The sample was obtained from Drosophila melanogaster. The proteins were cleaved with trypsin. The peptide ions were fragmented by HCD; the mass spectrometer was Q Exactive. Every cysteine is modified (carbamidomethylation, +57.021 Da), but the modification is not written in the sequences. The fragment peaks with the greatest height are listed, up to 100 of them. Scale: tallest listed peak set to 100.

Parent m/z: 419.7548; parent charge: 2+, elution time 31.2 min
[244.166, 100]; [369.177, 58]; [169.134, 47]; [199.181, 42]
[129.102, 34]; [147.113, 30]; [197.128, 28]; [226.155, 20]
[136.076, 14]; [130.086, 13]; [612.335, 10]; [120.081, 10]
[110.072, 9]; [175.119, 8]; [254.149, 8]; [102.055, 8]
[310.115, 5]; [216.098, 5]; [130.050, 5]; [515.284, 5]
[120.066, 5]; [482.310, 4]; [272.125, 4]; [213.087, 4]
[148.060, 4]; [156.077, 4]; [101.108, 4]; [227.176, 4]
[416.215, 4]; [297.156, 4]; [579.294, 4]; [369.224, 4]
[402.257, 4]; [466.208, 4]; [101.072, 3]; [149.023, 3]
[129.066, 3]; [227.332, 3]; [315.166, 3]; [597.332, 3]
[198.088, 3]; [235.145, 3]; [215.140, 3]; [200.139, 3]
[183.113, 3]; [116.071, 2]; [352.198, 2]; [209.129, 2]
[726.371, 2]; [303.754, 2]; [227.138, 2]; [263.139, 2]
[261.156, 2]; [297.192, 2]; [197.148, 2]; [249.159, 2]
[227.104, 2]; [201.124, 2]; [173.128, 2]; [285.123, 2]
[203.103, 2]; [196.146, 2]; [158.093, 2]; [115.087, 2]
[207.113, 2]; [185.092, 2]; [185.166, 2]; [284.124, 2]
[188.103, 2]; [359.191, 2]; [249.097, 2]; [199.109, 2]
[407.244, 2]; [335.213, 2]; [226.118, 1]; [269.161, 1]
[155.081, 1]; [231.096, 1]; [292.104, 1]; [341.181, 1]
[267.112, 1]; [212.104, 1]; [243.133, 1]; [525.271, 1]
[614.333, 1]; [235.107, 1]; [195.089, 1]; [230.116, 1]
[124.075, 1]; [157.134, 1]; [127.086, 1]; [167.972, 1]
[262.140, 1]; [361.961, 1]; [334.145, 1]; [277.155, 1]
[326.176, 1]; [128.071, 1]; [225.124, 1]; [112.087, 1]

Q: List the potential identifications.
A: LIPVGDPK (confidence 0.99)

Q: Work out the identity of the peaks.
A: 101.108 imm K | 129.102 y(1)-H2O | 130.086 y(1)-NH3 | 147.113 y(1) | 199.181 a(2) | 226.155 y(2)-H2O | 227.138 y(2)-NH3 | 227.176 b(2) | 244.166 y(2) | 254.149 PVG internal | 272.125 VGD internal | 341.181 y(3)-H2O | 359.191 y(3) | 369.177 PVGD internal | 416.215 y(4) | 515.284 y(5) | 612.335 y(6)

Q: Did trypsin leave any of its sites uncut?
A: No.

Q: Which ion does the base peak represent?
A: m/z 244.166 is due to y(2), that is, the last 2 residues (PK), charge 1+.